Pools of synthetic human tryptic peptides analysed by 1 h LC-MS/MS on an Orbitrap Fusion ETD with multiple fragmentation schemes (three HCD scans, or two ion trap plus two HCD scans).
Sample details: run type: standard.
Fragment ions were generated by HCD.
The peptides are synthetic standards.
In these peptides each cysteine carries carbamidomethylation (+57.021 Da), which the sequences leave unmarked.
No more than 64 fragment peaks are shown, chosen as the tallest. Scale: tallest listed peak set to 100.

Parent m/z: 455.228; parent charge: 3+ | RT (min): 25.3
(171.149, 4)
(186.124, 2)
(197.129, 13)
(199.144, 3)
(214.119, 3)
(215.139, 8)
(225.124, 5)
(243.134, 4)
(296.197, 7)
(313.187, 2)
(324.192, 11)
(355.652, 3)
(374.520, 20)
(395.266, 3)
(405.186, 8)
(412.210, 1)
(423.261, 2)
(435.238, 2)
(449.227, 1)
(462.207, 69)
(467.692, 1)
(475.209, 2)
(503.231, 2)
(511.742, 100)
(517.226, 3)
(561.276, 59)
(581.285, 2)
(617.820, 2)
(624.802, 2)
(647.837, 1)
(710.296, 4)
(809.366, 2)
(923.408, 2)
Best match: ELVVNVCDKCK [near certain, 99%]
Modified residues: only the fixed ones
Precursor neutral mass: 1362.662 Da
Order not fixed by the main ion series: C7-D8, K9-K11
Ions assigned: 171.149: internal-VV-CO | 186.124: internal-VN-CO | 199.144: internal-VV | 214.119: internal-VN | 215.139: a2 | 225.124: b2-H2O | 243.134: b2 | 313.187: internal-VVN | 324.192: b3-H2O | 355.652: y5^2 | 374.520: y9^3 | 405.186: y6^2 | 423.261: b4-H2O | 435.238: y3 | 449.227: precursor-H2O^3 | 462.207: y7^2 | 503.231: y8-NH3^2 | 511.742: y8^2 | 561.276: y9^2 | 617.820: y10^2 | 710.296: y5 | 809.366: y6 | 923.408: y7